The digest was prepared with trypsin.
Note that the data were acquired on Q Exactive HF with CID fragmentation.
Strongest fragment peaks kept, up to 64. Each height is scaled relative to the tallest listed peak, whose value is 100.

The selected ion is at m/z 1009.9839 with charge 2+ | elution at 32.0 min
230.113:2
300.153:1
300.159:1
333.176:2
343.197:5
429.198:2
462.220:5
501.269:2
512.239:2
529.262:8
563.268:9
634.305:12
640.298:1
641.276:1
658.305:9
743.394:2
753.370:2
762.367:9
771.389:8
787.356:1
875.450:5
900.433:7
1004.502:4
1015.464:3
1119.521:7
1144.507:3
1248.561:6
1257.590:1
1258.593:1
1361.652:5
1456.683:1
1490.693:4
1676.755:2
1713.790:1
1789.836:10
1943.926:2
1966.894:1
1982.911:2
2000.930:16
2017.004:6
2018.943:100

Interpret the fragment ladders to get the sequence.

The precursor m/z of 1009.9839 at charge 2+ translates to a neutral mass of 2017.953 Da.

From a start of water plus a proton (19.018), the y ions read from the C-terminal end:
y? 333.176: +314.158 = possibly K + W (order not shown)
y? 462.220: +129.044 = E
y? 563.268: +101.048 = T
y? 634.305: +71.037 = A
y? 762.367: +128.062 = Q
y? 875.450: +113.083 = L/I
y? 1004.502: +129.052 = E
y? 1119.521: +115.019 = D
y? 1248.561: +129.040 = E
y? 1361.652: +113.091 = L/I
y? 1490.693: +129.041 = E
y? 1676.755: +186.062 = E(+57.02)
y? 1789.836: +113.081 = L/I
What is left from the last y ion to MH+: 229.12 = possibly K + T, or Q + T (order not shown)

Reading the b ions from the N-terminus, with a proton (1.007) as the start:
b2 230.113: +229.106 = possibly Q + T (order not shown)
b3 343.197: +113.084 = L/I
b4 529.262: +186.065 = E(+57.02)
b5 658.305: +129.043 = E
b6 771.389: +113.084 = L/I
b7 900.433: +129.044 = E
b8 1015.464: +115.031 = D
b9 1144.507: +129.043 = E
b10 1257.590: +113.083 = L/I
b12 1456.683: +199.093 = possibly A + Q (order not shown)

Partial sequence: [229.106]LE[Carbamidomethyl]ELEDELQATE[314.158]. Mass does not tell L from I, so L stands for either.

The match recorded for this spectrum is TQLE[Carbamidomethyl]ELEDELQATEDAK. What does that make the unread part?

The gap of 229.106 is TQ, calculated 229.106.
The gap of 314.158 is DAK, calculated 314.159.
Peptide mass: 2017.933 Da (calculated).

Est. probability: 90%
Peak labels: 230.11 is b2; 333.18 is y3; 343.20 is b3; 429.20 is int(LE[Carbamidomethyl]E); 462.22 is y4; 501.27 is a4; 512.24 is b4-NH3; 529.26 is b4; 563.27 is y5; 634.31 is y6; 640.30 is b5-H2O; 641.28 is b5-NH3; 658.31 is b5; 743.39 is a6; 753.37 is b6-H2O; 762.37 is y7; 771.39 is b6; 875.45 is y8; 900.43 is b7; 1004.50 is y9; 1015.46 is b8; 1119.52 is y10; 1144.51 is b9; 1248.56 is y11; 1257.59 is b10; 1258.59 is b10 isotope; 1361.65 is y12; 1456.68 is b12; 1490.69 is y13; 1676.76 is y14; 1789.84 is y15; 2018.94 is parent